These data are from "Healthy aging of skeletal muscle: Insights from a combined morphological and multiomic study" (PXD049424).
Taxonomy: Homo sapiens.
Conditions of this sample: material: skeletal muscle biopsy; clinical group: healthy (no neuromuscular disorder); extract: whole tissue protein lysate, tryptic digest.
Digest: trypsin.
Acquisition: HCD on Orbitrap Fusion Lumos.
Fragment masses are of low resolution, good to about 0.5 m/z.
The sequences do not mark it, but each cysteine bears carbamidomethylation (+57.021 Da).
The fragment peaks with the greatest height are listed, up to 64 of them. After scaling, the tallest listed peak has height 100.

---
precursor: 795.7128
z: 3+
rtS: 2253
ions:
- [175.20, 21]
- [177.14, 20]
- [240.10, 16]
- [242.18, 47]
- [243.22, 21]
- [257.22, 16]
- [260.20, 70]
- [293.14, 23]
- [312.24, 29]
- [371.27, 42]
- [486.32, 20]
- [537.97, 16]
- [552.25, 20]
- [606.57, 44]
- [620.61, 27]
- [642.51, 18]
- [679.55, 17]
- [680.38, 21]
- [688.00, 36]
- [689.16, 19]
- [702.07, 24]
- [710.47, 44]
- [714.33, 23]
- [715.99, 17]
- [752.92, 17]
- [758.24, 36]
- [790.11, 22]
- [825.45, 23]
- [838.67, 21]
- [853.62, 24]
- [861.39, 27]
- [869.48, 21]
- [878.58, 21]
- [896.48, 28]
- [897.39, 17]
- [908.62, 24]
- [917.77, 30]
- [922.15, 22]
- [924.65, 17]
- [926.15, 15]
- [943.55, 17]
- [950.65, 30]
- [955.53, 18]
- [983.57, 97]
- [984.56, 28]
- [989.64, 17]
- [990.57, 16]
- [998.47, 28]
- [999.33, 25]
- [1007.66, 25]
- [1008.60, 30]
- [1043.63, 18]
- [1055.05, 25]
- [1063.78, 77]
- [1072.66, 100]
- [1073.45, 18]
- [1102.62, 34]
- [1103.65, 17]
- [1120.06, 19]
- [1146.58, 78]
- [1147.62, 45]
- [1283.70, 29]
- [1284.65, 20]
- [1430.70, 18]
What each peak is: 260.20: y2, 710.47: y6, 825.45: y7, 896.48: y8, 983.57: y9, 1146.58: y10, 1283.70: y11, 642.51: y11²⁺, 1430.70: y12, 715.99: y12²⁺, 853.62: y14²⁺, 922.15: y15²⁺, 950.65: y16²⁺, 1072.66: y18²⁺, 758.24: y19³⁺, 242.18: b2, 371.27: b3, 486.32: b4, 680.38: b6, 955.53: b8, 1102.62: b9, 620.61: b10²⁺, 702.07: b11²⁺, 838.67: b14²⁺, 917.77: b16²⁺, 1063.78: b18²⁺, 1120.06: b19²⁺, 908.62: b16-H2O²⁺, 552.25: y4 or b9²⁺, 790.11: precursor-H2O³⁺, 897.39: y8 M+1, 984.56: y9 M+1, 1103.65: b9 M+1, 1147.62: y10 M+1, 1284.65: y11 M+1
Peptide call: LKEN[Deamidated]GHFQFHYSADGTYELK (probable)
Modified residues: deamidation on N4
Chemical formula: C109H153N27O34
Precursor error: +3.9 ppm
Source protein: Titin (TTN, Q8WZ42)
Position in protein: 33685-33704
Species: Homo sapiens
Observed mass: 2384.117 Da
Order not shown by the fragments: F7-Q8, G15-T16, Y17-E18